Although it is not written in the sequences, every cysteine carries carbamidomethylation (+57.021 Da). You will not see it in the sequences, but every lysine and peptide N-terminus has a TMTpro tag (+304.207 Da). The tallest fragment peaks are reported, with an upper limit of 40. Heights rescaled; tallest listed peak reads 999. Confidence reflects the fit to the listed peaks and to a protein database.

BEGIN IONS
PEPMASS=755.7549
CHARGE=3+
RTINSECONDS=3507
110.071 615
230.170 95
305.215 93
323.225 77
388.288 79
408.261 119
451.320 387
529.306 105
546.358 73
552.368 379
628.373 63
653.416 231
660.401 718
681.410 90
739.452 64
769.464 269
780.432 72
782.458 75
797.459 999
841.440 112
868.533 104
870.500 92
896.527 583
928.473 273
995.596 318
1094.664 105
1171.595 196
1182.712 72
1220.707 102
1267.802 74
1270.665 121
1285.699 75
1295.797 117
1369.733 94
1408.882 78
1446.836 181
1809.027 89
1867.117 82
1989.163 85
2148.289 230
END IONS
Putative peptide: GLANHVVVGSVSCETK
Match probability: 0.99
Other candidates: none
Modifications: only the fixed ones
Calculated mass: 2264.2444 Da
Matched intensity: 73%
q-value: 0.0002
Source protein: Rho family-interacting cell polarization regulator 1 (Ripor1, Q4FZU8)
Measured neutral mass: 2264.243 Da
Stretches of unproven order: G1-A3, G9-V11
Peak labels: Imm-H = 110.071, tag ion = 305.215, y1 = 451.320, b3 = 546.358, y2 = 552.368, b4 = 660.401, y3 = 681.410, a5 = 769.464, b5-NH3 = 780.432, b5 = 797.459, y4 = 841.440, a6 = 868.533, b6 = 896.527, y5 = 928.473, b7 = 995.596, b8 = 1094.664, y8 = 1171.595, b10-H2O = 1220.707, y9 = 1270.665, y10 = 1369.733

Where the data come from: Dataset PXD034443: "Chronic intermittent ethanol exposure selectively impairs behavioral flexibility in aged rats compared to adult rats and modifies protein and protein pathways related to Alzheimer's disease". The material is from Rattus norvegicus. Sample conditions: material: hippocampus; time: young adult (8 weeks old at start); tmt mix: ethanol gavage and water gavage rats; fraction: 7. Enzymatic digestion was performed using trypsin. Acquisition was done on Q Exactive HF.